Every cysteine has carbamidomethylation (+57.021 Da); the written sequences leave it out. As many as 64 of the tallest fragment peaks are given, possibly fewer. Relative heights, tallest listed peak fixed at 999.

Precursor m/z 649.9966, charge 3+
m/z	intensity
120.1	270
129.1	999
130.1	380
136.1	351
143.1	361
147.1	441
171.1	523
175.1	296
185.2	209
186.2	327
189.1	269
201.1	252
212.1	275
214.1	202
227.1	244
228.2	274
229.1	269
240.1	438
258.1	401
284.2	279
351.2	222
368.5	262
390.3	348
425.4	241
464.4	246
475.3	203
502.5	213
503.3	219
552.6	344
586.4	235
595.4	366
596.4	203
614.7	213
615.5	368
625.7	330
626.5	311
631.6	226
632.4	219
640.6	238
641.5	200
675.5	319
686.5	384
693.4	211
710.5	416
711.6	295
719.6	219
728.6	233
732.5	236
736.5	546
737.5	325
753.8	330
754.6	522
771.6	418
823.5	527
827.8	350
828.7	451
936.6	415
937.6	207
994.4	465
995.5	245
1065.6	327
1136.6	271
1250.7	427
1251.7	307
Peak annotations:
| m/z | ion |
|---|---|
| 175.1 | y1 +R |
| 595.4 | y4 +YKE |
| 710.5 | y5 +D |
| 823.5 | y6 +L |
| 936.6 | y7 +L |
| 1065.6 | y8 +E |
| 1136.6 | y9 +A |
| 1250.7 | y10 +N |
| 625.7 | y10(2+) |
| 675.5 | y11(2+) +V |
| 732.5 | y12(2+) +N |
| 258.1 | b2 +EQ |
| 693.4 | y5-NH3 |
| 240.1 | b2-H2O |
| 136.1 | Imm-Y |
| 937.6 | y7 13C |
| 1251.7 | y10 13C |
Peptide: EQLNNVNAELLDYKER (confidence 0.99)
Calculated monoisotopic mass: 1946.9698 Da; Precursor error: -0.9 ppm; Source protein: Uncharacterized protein (A0A913WWD4); Protein positions: 970-985; Species: Exaiptasia diaphana; Measured neutral mass: 1946.968 Da

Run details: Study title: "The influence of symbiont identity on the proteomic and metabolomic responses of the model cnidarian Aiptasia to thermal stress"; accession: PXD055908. organism=Exaiptasia diaphana. The sample: material: host tissue fraction (symbionts removed). enzyme=trypsin. Tandem mass spectra were obtained on Orbitrap Fusion Lumos by means of HCD fragmentation. Fragment m/z values are accurate only to about 0.5.